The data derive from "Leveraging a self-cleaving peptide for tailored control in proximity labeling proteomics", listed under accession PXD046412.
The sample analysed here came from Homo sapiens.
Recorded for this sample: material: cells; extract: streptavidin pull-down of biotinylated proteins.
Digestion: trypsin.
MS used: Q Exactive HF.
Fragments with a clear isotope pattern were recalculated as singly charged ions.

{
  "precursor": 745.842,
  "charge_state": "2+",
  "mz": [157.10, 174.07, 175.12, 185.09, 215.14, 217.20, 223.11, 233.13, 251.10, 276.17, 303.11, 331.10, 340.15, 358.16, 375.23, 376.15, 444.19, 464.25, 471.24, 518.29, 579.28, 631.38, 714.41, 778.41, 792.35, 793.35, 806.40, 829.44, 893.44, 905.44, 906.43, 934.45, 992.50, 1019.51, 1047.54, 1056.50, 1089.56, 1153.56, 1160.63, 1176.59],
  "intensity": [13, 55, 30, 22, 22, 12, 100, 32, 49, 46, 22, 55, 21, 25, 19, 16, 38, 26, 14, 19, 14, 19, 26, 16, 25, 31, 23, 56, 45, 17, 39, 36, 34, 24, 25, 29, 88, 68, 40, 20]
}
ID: SYSPYDM(+15.99)LE(+14.02)SIR (confidence 90%)
Molecular formula: C65H99N15O23S
Theoretical neutral mass: 1489.6759 Da
Matched intensity: 48%
Residues the ladder does not order: S1-Y2, S10-I11
Marked peaks:
  223.11 a2
  1089.56 y9-CH4SO
  1153.56 y9
  829.44 y7-CH4SO
  251.10 b2
  893.44 y7
  992.50 y8-CH4SO
  175.12 y1
  1056.50 y8
  714.41 y6-CH4SO
  1176.59 y10-CH4SO
  375.23 y3
  518.29 y4
  631.38 y5
  778.41 y6
  376.15 internal PYD